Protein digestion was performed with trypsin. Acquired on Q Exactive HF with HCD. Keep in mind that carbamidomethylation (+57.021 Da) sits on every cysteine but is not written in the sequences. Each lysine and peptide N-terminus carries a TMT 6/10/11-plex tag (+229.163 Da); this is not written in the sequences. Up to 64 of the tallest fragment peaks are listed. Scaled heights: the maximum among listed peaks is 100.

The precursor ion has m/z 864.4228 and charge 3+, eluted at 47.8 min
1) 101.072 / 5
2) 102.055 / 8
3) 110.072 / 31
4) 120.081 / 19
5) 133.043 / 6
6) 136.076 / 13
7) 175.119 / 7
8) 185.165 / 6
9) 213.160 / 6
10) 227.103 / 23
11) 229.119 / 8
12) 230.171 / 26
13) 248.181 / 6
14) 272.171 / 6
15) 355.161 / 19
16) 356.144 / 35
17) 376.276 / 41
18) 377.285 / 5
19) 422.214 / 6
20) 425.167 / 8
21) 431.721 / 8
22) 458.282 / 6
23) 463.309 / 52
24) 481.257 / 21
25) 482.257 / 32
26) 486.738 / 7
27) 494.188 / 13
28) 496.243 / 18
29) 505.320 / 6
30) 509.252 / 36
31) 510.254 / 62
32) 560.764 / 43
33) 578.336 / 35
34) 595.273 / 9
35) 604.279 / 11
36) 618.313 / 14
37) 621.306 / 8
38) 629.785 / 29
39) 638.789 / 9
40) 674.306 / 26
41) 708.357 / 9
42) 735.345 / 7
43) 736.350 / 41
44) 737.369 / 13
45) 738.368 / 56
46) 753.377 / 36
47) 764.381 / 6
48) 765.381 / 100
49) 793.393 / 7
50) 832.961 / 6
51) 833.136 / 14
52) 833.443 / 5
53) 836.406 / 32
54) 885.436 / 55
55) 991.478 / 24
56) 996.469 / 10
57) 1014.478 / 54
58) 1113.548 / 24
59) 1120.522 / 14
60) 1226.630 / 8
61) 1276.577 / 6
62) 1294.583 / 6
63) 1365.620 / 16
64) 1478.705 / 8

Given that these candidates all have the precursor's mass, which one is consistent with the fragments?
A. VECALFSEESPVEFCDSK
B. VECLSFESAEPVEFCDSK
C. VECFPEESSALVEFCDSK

The peptide is VECFPEESSALVEFCDSK (C).

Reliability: 0.99
Peaks accounted for: 376.276 -> y1; 463.309 -> y2; 578.336 -> y3; 738.368 -> y4; 885.436 -> y5; 1014.478 -> y6; 1113.548 -> y7; 1226.630 -> y8; 458.282 -> b2; 618.313 -> b3; 765.381 -> b4; 991.478 -> b6; 1120.522 -> b7; 1294.583 -> b9; 1365.620 -> b10; 1478.705 -> b11; 996.469 -> y6-H2O; 1276.577 -> b9-H2O; 185.165 -> int. LV-CO; 213.160 -> int. LV; 227.103 -> int. PE; 229.119 -> int. VE; 356.144 -> int. PEE; 102.055 -> Imm-E; 120.081 -> Imm-F; 133.043 -> Imm-C(cam); 230.171 -> tag ion